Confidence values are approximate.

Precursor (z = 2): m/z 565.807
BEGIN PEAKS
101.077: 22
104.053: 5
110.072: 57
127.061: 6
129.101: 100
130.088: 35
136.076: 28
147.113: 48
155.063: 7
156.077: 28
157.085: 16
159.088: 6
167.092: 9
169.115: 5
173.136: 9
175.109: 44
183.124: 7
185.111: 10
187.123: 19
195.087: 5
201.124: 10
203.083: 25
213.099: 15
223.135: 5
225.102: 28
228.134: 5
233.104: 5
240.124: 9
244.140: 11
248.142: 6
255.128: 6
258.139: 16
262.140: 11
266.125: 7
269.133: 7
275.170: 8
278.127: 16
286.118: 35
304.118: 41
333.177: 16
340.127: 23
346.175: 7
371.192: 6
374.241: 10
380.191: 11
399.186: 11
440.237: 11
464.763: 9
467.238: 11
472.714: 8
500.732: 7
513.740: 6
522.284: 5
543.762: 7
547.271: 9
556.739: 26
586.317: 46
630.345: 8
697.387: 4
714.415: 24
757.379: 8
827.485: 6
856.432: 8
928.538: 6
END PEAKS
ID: SDTIKPDVQK, 0.99
Modifications: none
Molecular formula: C48H83N13O18
Intensity explained: 35%
Cleavages seen: 8 of 9
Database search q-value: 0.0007
Protein's organism: Gallus gallus
Neutral mass: 1129.599 Da
Peptide ends: one end was not made by the enzyme
Residues the ladder does not order: P6-D7
Fragment annotation: {"129.10": "y1-H2O", "130.09": "y1-NH3", "147.11": "y1", "275.17": "y2", "304.12": "b3", "374.24": "y3", "399.19": "b4-H2O", "522.28": "y9^2", "586.32": "y5", "697.39": "y6-NH3", "714.42": "y6", "757.38": "b7", "827.49": "y7", "856.43": "b8", "928.54": "y8"}

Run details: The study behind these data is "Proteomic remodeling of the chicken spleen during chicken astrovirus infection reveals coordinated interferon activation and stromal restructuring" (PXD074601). The analysed material came from Gallus gallus. Experimental condition: strain: specific-pathogen-free White Leghorn; material: spleen; time: 4 days post-infection. Protease for the digest: trypsin. MS/MS acquired on Q Exactive.